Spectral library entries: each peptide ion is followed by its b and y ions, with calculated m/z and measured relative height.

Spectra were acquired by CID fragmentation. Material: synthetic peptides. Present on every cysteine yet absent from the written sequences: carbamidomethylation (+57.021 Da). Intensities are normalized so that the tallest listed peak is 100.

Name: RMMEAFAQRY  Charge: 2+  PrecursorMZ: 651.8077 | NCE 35
288.149 2 b2
338.182 3 y2
383.672 3 b6^2+
419.189 7 b3
442.717 4 y7^2+
466.241 3 y3
537.278 6 y4
548.232 45 b4
561.271 100 b9^2+
573.757 2 y9^2+
619.269 20 b5
684.346 6 y5
755.383 46 y6
766.337 32 b6
837.375 23 b7
884.426 6 y7
965.433 25 b8
1015.467 12 y8
1146.507 20 y9

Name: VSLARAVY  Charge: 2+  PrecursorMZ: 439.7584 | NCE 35
182.081 50 y1
187.108 12 b2
281.150 5 y2
300.192 3 b3
346.708 13 y6^2+
349.221 21 b7^2+
352.187 1 y3
371.229 2 b4
390.224 1 y7^2+
508.288 5 y4
527.330 3 b5
579.325 18 y5
598.367 10 b6
692.409 35 y6
697.436 100 b7
779.441 10 y7

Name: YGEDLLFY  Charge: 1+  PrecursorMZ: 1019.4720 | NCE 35
329.150 2 y2
350.135 5 b3
465.162 15 b4
555.318 2 y4
578.246 14 b5
691.330 61 b6
799.387 1 y6
838.398 100 b7
856.409 2 y7